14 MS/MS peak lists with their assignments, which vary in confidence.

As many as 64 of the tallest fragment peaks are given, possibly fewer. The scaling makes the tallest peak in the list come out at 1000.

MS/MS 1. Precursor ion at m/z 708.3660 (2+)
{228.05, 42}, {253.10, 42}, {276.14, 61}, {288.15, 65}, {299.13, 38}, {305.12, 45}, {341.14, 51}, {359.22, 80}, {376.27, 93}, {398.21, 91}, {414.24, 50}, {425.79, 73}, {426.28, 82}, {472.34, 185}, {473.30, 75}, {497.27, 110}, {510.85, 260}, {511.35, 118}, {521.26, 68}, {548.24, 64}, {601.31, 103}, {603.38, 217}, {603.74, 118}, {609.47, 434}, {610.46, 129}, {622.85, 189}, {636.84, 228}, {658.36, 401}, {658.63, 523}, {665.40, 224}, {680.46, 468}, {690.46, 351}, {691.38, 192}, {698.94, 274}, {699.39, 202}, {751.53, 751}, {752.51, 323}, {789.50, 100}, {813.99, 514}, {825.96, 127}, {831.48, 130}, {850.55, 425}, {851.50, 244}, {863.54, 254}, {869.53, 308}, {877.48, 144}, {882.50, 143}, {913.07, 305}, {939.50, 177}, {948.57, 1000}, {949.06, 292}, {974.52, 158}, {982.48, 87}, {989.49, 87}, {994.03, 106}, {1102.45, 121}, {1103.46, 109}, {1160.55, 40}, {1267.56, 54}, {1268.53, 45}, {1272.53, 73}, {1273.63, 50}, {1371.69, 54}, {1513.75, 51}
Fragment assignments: no assignments
Proposed peptide: none found

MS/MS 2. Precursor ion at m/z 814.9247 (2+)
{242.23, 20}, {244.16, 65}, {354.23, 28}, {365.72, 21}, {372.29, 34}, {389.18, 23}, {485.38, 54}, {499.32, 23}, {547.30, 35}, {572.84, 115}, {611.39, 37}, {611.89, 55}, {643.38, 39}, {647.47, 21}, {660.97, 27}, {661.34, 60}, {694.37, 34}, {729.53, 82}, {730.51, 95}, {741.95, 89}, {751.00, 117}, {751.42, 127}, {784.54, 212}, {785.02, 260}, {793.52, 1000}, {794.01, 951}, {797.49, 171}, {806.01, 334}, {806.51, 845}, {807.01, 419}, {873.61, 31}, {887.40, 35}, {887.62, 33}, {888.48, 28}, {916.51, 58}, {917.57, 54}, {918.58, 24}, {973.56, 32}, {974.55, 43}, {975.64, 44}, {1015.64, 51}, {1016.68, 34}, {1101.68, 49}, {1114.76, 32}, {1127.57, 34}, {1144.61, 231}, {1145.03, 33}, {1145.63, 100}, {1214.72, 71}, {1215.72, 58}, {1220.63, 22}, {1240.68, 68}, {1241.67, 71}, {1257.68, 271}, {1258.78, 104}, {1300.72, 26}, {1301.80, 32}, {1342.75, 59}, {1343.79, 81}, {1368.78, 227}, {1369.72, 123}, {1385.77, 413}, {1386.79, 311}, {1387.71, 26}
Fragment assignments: y6 = 547.30; y11 = 1144.61; y11^2 = 572.84; y12 +L = 1257.68; y13 +Q = 1385.77; y14^2 +D = 751.00; b2 +QD = 244.16; b3 +Q = 372.29; b4 +L = 485.38; y11-NH3 = 1127.57; y12-NH3 = 1240.68; y13-NH3 = 1368.78; b3-H2O = 354.23; b13^2 or y14-H2O^2 = 741.95; prec-H2O^2 = 806.01; y12 13C = 1258.78; y13-NH3 13C = 1369.72; y13 13C = 1386.79
Proposed peptide: QDQLQMLPKNKASGA
Confidence in the match: 40%
Next best: none

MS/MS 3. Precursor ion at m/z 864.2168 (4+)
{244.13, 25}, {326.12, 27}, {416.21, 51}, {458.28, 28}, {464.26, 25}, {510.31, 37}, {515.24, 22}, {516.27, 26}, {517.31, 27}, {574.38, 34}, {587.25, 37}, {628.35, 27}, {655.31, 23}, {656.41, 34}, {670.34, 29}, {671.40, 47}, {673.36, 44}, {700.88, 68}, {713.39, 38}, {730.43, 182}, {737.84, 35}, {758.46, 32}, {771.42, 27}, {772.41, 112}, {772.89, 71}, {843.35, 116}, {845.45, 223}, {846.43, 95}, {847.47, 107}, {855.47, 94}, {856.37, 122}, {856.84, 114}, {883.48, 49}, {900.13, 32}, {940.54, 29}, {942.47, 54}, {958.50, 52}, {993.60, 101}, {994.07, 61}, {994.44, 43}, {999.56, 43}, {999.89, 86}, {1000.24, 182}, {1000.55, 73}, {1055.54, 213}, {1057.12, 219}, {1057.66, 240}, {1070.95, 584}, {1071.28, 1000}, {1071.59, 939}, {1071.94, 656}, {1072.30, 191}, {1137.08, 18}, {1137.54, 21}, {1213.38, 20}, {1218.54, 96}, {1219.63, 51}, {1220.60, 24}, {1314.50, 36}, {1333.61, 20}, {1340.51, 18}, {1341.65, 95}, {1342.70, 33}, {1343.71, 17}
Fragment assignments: y2 +PK = 244.13; y4 +VD = 458.28; y7 +QGD = 758.46; y9 +TV = 958.50; y10^2 +A = 515.24; y13 +PSQ = 1341.65; y13^2 = 671.40; y29^3 = 1000.24; b16^2 = 843.35; b20^2 = 1057.12; b23^2 +PSQ = 1213.38; b29^3 = 999.89; b31^3 +VD = 1071.28; b5-NH3 = 510.31; y13 13C = 1342.70
Proposed peptide: AVREALEAVPGVHRAEVSLKPSQATVQGDVDPK
Confidence in the match: 90%
Next best: none
Matched intensity: 27%
Source protein: Heavy metal-binding protein (BAE27_07235, A0A1E7YN78)

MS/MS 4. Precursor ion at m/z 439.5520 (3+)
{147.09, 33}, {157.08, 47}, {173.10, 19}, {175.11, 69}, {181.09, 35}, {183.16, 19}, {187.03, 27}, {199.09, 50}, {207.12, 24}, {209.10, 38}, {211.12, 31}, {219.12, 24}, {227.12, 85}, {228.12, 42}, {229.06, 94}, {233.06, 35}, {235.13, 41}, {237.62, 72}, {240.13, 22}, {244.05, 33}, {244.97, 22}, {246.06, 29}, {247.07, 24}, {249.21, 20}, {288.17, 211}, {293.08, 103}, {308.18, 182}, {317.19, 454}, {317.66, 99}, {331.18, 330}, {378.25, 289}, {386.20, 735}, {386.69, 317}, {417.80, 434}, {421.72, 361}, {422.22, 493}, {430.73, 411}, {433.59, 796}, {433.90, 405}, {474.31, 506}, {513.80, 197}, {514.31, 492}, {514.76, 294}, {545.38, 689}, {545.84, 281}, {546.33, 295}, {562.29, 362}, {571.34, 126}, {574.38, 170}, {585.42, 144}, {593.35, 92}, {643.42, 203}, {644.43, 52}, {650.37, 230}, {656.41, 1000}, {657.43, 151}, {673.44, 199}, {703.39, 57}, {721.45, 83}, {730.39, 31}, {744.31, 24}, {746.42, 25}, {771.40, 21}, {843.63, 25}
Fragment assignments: y1 +R = 175.11; y2 +I = 288.17; y3 +W = 474.31; y3^2 = 237.62; y9^2 = 585.42; b2 +FS = 235.13; b7^2 = 422.22; y1-H2O = 157.08; y4-NH3 = 643.42; a2 = 207.12; prec-H2O^3 = 433.59; y4-NH3 13C = 644.43
Proposed peptide: FSSYATWWIR
Confidence in the match: 70%
Next best: none

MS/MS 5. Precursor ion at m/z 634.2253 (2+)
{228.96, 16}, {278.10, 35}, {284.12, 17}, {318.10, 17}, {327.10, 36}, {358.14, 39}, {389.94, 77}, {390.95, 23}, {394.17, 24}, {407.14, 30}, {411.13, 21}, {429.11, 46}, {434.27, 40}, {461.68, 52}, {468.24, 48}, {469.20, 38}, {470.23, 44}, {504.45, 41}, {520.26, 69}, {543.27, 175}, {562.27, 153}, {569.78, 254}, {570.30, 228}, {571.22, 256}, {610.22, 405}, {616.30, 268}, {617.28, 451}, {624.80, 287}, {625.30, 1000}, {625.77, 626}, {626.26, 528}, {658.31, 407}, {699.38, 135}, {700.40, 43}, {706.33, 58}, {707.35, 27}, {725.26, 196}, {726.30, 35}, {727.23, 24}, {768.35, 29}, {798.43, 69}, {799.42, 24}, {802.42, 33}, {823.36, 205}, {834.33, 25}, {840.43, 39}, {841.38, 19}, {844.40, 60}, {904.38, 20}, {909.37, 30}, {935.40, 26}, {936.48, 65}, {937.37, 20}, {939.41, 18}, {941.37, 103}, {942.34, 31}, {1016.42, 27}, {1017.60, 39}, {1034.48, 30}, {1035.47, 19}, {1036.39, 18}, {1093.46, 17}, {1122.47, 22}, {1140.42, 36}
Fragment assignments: no assignments
Proposed peptide: unidentified

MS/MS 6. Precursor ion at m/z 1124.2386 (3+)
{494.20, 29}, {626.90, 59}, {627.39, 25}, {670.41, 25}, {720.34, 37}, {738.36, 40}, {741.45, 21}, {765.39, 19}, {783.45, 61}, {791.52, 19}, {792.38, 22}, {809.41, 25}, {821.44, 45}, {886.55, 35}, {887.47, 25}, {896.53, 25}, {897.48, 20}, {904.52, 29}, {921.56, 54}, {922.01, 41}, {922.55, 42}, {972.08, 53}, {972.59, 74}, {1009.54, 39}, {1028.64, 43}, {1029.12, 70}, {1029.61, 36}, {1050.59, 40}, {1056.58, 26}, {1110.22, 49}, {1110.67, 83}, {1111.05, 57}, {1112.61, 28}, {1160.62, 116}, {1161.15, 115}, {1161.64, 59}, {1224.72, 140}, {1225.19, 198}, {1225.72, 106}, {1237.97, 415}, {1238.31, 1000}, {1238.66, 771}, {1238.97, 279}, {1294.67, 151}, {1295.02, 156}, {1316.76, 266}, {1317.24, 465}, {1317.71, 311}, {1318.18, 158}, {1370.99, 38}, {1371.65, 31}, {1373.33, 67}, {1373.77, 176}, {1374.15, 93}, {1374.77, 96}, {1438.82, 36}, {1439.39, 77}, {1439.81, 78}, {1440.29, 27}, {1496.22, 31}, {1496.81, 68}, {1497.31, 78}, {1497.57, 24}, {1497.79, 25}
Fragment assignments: no assignments
Proposed peptide: unknown

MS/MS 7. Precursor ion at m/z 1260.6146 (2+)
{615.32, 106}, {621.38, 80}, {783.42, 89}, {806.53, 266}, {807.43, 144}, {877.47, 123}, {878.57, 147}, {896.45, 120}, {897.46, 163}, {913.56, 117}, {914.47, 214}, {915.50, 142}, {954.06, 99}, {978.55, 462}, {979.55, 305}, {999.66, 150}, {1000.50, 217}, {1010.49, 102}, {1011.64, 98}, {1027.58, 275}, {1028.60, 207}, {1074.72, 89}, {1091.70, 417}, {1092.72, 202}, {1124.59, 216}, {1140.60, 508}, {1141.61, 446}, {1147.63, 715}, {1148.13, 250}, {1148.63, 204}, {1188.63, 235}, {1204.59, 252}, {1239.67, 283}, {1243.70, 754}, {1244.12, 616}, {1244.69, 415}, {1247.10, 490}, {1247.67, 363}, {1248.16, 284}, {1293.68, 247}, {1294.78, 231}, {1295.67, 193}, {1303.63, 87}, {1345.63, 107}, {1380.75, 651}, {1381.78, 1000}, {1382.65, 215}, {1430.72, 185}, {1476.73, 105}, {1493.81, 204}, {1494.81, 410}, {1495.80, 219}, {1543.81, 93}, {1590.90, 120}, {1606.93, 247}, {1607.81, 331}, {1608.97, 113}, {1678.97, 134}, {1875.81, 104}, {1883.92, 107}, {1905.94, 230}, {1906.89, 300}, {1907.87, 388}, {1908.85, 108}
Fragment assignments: no assignments
Proposed peptide: no peptide assigned

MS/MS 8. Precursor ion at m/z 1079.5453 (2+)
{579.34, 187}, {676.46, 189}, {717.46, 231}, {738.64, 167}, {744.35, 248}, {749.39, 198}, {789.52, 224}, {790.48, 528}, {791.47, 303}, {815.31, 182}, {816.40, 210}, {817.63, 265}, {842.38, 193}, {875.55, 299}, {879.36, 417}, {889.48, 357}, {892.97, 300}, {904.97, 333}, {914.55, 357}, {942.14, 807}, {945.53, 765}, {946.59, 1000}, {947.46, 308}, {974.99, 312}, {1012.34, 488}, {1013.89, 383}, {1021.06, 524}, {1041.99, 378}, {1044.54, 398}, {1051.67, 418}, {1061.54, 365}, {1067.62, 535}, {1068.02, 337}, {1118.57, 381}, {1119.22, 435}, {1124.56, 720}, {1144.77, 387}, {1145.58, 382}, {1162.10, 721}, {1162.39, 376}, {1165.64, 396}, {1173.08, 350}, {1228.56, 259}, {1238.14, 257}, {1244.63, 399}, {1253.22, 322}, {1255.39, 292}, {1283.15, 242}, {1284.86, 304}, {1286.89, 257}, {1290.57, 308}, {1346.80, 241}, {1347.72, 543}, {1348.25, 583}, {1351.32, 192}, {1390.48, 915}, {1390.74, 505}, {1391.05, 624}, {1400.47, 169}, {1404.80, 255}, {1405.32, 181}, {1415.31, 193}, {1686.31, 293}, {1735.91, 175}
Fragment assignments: no assignments
Proposed peptide: unknown

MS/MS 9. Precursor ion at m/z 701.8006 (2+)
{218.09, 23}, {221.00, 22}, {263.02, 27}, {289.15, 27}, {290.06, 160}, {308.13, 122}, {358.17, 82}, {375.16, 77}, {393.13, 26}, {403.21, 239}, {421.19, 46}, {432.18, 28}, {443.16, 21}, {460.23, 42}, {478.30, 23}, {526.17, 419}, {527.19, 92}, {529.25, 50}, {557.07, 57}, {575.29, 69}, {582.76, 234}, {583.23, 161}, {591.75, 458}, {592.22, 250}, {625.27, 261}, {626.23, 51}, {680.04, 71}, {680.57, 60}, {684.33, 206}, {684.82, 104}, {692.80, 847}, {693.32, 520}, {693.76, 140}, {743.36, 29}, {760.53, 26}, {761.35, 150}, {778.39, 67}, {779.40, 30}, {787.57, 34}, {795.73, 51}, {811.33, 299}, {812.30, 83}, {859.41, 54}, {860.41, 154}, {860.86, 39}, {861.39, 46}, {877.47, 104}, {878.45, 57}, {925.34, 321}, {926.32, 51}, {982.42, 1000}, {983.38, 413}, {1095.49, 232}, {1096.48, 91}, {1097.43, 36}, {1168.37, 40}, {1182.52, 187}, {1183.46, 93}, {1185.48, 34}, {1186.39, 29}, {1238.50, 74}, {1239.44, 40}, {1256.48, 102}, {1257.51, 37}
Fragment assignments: no assignments
Proposed peptide: unassigned

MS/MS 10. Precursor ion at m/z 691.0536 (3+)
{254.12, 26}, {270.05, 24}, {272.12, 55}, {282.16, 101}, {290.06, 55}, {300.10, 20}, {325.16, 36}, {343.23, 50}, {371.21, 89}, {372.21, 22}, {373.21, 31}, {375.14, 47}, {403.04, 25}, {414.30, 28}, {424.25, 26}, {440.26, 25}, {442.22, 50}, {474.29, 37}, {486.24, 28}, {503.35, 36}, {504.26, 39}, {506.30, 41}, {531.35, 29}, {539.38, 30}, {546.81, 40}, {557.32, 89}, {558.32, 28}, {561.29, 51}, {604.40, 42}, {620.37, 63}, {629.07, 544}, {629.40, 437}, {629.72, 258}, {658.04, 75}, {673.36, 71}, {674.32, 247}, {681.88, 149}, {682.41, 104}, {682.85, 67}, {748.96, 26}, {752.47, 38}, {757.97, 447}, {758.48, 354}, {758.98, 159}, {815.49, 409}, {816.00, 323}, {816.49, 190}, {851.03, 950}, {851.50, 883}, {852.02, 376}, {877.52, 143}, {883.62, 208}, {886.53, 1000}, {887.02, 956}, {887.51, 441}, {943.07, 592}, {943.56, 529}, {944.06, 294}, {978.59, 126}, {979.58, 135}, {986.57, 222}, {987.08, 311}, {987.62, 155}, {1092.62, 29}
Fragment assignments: y3 +ILK = 373.21; y8^2 = 474.29; y13^2 = 757.97; y14^2 +D = 815.49; y15^2 +A = 851.03; y16^2 +A = 886.53; y17^2 +L = 943.07; y17^3 = 629.07; y18^2 +S = 986.57; b3 +VSL = 300.10; b4 +A = 371.21; b5 +A = 442.22; b6 +D = 557.32; b10^2 = 506.30; y6-H2O = 674.32; y16-H2O^2 = 877.52; b3-H2O = 282.16; b5-H2O = 424.25; b6-H2O = 539.38; a3 = 272.12; b4 13C = 372.21; b6 13C = 558.32
Proposed peptide: VSLAADPVEEIRVGFDILK
Confidence in the match: 90%
Next best: none
Matched intensity: 41%
Source protein: 4-hydroxy-3-methylbut-2-en-1-yl diphosphate synthase (flavodoxin) (ispG, A0A1E7YLC6)

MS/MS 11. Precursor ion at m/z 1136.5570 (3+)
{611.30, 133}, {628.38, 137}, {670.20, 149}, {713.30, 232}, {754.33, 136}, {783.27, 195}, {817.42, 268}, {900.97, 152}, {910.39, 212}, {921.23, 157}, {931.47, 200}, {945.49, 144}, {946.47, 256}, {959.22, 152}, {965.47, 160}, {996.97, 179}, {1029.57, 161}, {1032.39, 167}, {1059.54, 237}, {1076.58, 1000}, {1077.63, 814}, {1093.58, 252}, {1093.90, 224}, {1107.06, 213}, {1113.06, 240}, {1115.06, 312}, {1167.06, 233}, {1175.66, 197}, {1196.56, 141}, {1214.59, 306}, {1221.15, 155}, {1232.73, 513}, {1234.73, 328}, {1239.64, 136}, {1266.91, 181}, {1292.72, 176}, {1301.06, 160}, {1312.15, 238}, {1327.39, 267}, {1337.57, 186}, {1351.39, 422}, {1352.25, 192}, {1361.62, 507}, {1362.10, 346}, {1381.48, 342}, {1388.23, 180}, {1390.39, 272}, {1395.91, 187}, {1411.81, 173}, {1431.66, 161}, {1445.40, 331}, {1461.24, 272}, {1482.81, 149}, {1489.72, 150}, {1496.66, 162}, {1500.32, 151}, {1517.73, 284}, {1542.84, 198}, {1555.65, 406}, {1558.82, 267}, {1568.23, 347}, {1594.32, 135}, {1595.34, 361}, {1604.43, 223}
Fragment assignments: y8 = 817.42; y9 +Q = 945.49; y10 +M = 1076.58; y11 +V = 1175.66; y12 +G = 1232.73; y14 +AQ = 1431.66; y18^2 = 965.47; y19^2 +Q = 1029.57; y20^2 +Q = 1093.58; b8 = 931.47; b9 +Q = 1059.54; y10 13C = 1077.63
Proposed peptide: MDIQTVDQQYQQLQQEAQGVMQSLQTLAGK
Confidence in the match: 90%
Next best: none
Matched intensity: 26%

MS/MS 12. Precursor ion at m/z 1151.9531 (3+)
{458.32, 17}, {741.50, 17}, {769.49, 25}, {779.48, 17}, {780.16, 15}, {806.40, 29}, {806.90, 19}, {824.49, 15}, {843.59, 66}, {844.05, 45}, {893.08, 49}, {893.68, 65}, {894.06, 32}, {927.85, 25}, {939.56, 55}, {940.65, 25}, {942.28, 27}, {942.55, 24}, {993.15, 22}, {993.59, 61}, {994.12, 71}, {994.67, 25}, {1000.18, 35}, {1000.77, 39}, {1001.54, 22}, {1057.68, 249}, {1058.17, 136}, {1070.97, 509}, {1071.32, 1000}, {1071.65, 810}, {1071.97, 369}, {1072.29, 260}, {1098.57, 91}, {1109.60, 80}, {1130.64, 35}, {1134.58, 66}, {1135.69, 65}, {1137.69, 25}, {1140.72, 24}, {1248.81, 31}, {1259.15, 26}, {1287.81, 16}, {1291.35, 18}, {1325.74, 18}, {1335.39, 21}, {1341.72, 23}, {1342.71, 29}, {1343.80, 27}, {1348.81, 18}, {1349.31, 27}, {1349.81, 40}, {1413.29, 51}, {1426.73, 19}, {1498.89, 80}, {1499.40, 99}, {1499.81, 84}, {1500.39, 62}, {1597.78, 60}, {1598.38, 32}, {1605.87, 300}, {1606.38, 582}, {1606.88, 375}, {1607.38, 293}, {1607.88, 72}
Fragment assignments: y4 = 458.32; y13 = 1341.72; y29^2 = 1499.81; b7 = 769.49; b9 +AV = 939.56; b16^2 = 843.59; b17^2 +V = 893.08; b19^2 +SL = 993.15; b24^2 = 1248.81; b29^2 = 1498.89; b31^2 +VD = 1605.87; b31^3 = 1071.32; b9 13C = 940.65
Proposed peptide: AVREALEAVPGVHRAEVSLKPSQATVQGDVDPK
Confidence in the match: 90%
Next best: none
Matched intensity: 26%
Source protein: Heavy metal-binding protein (BAE27_07235, A0A1E7YN78)

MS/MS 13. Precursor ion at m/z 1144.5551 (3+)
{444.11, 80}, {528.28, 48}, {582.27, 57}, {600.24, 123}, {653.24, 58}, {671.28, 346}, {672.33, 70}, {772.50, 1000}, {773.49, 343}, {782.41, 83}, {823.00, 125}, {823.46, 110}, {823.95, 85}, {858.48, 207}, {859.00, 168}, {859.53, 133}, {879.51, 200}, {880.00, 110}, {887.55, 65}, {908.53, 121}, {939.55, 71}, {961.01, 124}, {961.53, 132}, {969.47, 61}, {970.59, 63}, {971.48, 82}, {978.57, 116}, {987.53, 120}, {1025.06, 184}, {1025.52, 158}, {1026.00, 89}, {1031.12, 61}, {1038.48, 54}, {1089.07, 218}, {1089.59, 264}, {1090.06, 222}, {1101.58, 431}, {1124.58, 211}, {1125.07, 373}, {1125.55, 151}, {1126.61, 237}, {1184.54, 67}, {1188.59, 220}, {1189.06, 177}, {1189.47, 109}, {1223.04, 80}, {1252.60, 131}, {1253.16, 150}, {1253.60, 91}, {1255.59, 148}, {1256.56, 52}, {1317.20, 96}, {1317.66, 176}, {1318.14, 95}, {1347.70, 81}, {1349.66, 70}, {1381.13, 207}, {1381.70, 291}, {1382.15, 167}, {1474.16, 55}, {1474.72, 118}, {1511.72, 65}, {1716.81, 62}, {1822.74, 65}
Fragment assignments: y6 = 671.28; y10 = 1184.54; y11 +A = 1255.59; y13 +QQ = 1511.72; y21^2 = 1223.04; b6 = 600.24; b9 +HLH = 987.53; b15^2 = 823.00; b16^2 +L = 879.51; b17^2 +Y = 961.01; b18^2 +Q = 1025.06; b19^2 +Q = 1089.07; b20^2 +A = 1124.58; b21^2 +Q = 1188.59; b22^2 +Q = 1252.60; b23^2 +E = 1317.20; b24^2 +Q = 1381.13; b26^2 +GQ = 1474.16; y6-H2O = 653.24; y7-NH3 = 782.41; y9-H2O = 1038.48; b6-H2O = 582.27; b9-H2O = 969.47; b9-NH3 = 970.59; y6 13C = 672.33; y11 13C = 1256.56
Proposed peptide: GGFQPLHLHPVNFEALYQQAQQEQGQHTTQ
Confidence in the match: 99%
Next best: none
Matched intensity: 33%
Source protein: Protein-export chaperone SecB (BAE27_08420, A0A1E7YT00)

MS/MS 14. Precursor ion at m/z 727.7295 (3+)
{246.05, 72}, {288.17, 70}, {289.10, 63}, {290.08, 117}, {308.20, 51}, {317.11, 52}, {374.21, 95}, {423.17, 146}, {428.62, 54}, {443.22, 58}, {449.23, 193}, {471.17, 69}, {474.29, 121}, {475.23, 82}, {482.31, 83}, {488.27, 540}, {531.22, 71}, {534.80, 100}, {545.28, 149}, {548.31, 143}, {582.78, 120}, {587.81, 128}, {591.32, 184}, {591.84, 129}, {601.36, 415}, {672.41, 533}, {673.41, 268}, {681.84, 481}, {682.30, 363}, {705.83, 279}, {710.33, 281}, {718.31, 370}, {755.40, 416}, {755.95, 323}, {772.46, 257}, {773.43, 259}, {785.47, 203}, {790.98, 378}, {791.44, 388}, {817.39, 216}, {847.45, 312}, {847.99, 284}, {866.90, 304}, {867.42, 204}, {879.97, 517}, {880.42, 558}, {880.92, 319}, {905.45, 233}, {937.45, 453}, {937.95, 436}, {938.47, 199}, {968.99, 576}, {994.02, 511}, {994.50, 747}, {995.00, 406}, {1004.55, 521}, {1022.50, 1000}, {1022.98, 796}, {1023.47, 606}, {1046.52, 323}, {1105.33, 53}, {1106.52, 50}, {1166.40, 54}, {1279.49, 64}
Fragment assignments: y2 +AR = 246.05; y3 +Q = 374.21; y4 +N = 488.27; y5 +L = 601.36; y6 +A = 672.41; y7 +L = 785.47; b11^2 = 534.80; b15^2 = 755.40; b16^2 +A = 790.98; b17^2 +L = 847.45; b19^2 +NQ = 968.99; y10-H2O^2 = 548.31; y6 13C = 673.41
Proposed peptide: LSADRAALAAQEAQLALNQAR
Confidence in the match: 90%
Next best: none
Matched intensity: 23%
Source protein: Secretion protein (BAE27_15820, A0A1E7YII5)

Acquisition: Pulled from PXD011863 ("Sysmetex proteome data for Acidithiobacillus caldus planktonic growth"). Material from Acidithiobacillus caldus was analysed. Part of a biomining project studying planktonic and mineral-attached (biofilm) cells of acidophilic bacteria during chalcopyrite bioleaching, alone or in combinations and inoculation orders. This dataset holds proteomes of planktonic Acidithiobacillus caldus cells. Digestion was done with trypsin. Analysis was carried out on LTQ Orbitrap Elite. Expect fragment mass errors of up to 0.5 m/z.